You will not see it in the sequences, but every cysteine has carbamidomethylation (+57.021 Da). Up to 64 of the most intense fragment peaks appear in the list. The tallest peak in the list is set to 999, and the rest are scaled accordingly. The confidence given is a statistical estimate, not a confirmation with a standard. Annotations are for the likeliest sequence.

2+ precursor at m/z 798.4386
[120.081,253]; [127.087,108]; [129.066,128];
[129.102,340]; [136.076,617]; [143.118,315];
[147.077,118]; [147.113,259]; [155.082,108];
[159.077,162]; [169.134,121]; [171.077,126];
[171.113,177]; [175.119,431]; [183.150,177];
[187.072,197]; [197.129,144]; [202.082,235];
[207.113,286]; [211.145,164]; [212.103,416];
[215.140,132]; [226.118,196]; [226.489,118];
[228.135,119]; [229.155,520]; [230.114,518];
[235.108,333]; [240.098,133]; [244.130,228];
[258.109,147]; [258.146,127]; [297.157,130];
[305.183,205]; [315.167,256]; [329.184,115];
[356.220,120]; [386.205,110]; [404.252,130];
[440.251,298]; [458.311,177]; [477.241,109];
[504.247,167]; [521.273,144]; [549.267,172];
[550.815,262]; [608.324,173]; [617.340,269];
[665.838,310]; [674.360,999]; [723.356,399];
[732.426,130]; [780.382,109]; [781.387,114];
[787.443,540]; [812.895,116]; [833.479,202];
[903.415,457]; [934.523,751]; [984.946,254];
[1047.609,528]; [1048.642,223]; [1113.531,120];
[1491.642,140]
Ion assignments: 147.113 y1, 305.183 y3, 404.252 y4, 732.426 y7, 833.479 y8, 934.523 y9, 1047.609 y10, 235.108 b2, 549.267 b5, 129.102 y1-H2O, 207.113 a2, 521.273 a5, 258.146 VSA internal, 297.157 SNL-H2O internal, 315.167 SNL internal, 329.184 SQL internal, 386.205 ASNL internal, 136.076 Imm-Y
ID: YASNLITTSQLVSAK, probability 0.99
Modified residues: none; Chemical formula: C70H118N18O24; Theoretical neutral mass: 1594.8566 Da; Precursor error: +3.8 ppm; Intensity explained: 31%; Bond coverage: 8 of 14; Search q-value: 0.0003; Order not fixed by the main ion series: Y1-A2, S3-L5, S9-L11, S13-A14

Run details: Organism: Sporothrix sp. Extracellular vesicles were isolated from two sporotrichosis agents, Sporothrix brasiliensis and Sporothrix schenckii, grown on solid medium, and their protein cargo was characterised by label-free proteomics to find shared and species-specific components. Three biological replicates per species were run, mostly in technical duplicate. The digest was prepared with trypsin. For these measurements the instrument was Orbitrap Exploris 480 and fragmentation was done by HCD.